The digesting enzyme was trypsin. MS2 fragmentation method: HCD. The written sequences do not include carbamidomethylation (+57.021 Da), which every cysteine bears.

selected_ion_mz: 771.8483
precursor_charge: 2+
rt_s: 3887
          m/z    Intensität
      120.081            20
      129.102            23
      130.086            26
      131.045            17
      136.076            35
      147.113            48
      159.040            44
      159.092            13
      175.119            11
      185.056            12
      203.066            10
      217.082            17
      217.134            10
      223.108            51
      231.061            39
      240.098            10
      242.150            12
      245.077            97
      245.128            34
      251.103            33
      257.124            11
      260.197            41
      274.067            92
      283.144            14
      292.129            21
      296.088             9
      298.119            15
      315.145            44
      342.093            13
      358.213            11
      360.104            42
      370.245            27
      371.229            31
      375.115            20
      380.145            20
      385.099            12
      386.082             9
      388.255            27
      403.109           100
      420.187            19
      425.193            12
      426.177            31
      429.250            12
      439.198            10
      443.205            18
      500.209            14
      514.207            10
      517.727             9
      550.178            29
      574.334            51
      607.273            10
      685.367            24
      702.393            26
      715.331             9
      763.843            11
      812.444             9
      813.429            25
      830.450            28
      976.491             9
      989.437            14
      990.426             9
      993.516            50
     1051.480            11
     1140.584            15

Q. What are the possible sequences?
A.
1. [Carbamyl]-DDEFYQQWQLK [very high]

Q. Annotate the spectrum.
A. [(120.081, "immonium F"), (129.102, "y1-18"), (130.086, "y1-17"), (131.045, "a1"), (136.076, "immonium Y"), (147.113, "y1"), (159.040, "b1"), (159.092, "immonium W"), (217.082, "internal DE-28"), (242.150, "internal QL"), (245.077, "internal DE"), (257.124, "internal QQ"), (260.197, "y2"), (274.067, "b2"), (292.129, "internal YQ"), (315.145, "internal QW"), (370.245, "y3-18"), (371.229, "y3-17"), (375.115, "a3"), (385.099, "b3-18"), (388.255, "y3"), (403.109, "b3"), (420.187, "internal YQQ"), (439.198, "internal FYQ"), (443.205, "internal QQW"), (550.178, "b4"), (574.334, "y4"), (685.367, "y5-17"), (702.393, "y5"), (813.429, "y6-17"), (830.450, "y6"), (976.491, "y7-17"), (993.516, "y7"), (1140.584, "y8")]

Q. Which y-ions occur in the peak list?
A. y1, y2, y3, y4, y5, y6, y7 and y8.